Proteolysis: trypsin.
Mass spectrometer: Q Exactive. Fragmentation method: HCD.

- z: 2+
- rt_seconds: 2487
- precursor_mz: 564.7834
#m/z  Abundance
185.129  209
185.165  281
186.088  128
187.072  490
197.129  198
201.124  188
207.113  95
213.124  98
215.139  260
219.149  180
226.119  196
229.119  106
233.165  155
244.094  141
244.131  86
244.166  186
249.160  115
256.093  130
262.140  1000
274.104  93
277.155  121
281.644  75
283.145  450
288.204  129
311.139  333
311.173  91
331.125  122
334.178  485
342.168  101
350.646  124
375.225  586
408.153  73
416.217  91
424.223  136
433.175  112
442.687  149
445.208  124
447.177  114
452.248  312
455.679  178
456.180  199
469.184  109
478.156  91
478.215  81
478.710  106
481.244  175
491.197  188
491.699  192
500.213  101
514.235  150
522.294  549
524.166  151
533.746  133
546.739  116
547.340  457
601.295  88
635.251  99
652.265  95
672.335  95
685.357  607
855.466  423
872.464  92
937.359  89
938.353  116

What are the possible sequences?
1) SGEGLYFIDK | 0.99

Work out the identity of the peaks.
244.09 int GEG | 244.13 y2-H2O | 256.09 b3-H2O | 262.14 y2 | 274.10 b3 | 331.13 b4 | 334.18 y5-H2O^2+ | 375.23 y3 | 424.22 int LYF | 481.24 int GLYF | 522.29 y4 | 685.36 y5 | 855.47 y7

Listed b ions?
b3 and b4.

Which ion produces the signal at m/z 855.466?
The ion observed at m/z 855.466 is y7. It represents the last 7 residues (GLYFIDK), charge 1+.

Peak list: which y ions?
y2, y3, y4, y5 and y7.